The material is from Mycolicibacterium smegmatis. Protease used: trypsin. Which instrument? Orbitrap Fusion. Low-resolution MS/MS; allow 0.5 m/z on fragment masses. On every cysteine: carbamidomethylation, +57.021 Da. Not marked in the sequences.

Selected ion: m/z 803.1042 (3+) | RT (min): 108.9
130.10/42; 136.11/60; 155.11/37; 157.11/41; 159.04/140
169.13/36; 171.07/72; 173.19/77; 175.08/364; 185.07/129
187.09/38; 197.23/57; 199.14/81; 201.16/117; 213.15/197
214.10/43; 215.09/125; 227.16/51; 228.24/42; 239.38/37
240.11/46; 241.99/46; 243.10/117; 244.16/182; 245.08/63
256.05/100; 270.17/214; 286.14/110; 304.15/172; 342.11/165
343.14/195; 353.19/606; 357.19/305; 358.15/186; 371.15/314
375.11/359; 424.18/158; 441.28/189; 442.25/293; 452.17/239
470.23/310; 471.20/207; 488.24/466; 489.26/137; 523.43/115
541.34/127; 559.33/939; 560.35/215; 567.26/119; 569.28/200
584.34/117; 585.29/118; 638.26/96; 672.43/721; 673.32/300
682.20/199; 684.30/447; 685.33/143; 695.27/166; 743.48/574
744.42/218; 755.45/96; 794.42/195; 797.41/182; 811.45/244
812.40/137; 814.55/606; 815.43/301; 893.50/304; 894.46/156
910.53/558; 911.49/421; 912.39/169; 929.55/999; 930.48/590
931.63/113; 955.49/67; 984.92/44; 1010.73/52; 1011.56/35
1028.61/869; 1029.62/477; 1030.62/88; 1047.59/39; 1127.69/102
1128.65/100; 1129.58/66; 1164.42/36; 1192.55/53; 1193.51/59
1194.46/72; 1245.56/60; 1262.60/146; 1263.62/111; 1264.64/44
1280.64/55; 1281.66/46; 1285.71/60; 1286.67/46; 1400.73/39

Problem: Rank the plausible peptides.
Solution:
* WGLINQVVPDGTVVDAALALAER, 99%

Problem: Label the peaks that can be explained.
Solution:
157.11 y1-H2O
159.04 imm W
175.08 y1
244.16 b2
286.14 y2-H2O
304.15 y2
357.19 b3
375.11 y3
442.25 a4
470.23 b4
488.24 y4
489.26 y4 isotope
541.34 y5-H2O
559.33 y5
560.35 y5 isotope
567.26 b5-NH3
584.34 b5
672.43 y6
673.32 y6 isotope
695.27 b6-NH3
743.48 y7
744.42 y7 isotope
794.42 b7-NH3
811.45 b7
812.40 b7 isotope
814.55 y8
815.43 y8 isotope
893.50 b8-NH3
894.46 b8-NH3 isotope
910.53 b8
929.55 y9
930.48 y9 isotope
1028.61 y10
1029.62 y10 isotope
1127.69 y11
1280.64 b12
1281.66 b12 isotope
1285.71 y13
1286.67 y13 isotope
1400.73 y14

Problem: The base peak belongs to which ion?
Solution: The signal at m/z 929.55 is annotated y9: the last 9 residues (DAALALAER), charge 1+.